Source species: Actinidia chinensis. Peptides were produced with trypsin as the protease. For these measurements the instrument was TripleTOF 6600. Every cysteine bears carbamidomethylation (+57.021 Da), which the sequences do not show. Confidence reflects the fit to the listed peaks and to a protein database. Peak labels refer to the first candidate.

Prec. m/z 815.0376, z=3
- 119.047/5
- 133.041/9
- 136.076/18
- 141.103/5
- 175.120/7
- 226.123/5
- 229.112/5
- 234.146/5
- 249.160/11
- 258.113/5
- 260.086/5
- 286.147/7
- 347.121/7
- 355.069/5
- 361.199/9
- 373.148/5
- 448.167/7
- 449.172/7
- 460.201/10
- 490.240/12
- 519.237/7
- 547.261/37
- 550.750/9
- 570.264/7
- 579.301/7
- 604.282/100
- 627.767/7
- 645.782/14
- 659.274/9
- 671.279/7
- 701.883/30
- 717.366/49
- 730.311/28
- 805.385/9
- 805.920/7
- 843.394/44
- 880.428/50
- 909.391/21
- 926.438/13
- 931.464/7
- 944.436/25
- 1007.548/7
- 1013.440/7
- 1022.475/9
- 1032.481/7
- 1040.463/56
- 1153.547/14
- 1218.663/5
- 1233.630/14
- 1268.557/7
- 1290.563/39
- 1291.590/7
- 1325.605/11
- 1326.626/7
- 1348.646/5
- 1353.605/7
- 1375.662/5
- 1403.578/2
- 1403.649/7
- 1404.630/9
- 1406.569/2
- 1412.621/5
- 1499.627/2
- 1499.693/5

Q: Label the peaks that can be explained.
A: 175.12: y1+ +R, 361.20: y2+ +W, 490.24: y3+ +E, 547.26: y4+ +G, 604.28: y5+ +G, 717.37: y6+ +L, 880.43: y7+ +Y, 1040.46: y8+ +C, 1153.55: y9+ +L, 1268.56: y10+ +D, 1325.61: y11+ +G, 1412.62: y12+ +S, 659.27: b6+, 730.31: b7+ +A, 843.39: b8+ +L, 944.44: b9+ +T, 1290.56: b13+, 645.78: b13++, 1403.65: b14+ +L, 926.44: b9-H2O+, 550.75: b11-H2O++, 260.09: int. SGD, 347.12: int. SSGD, 373.15: int. GEW, 133.04: imm(C(cam)), 136.08: imm(Y)

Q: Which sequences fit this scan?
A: SAFHDTALTSSGDLCYLGGEWR
ID confidence: confident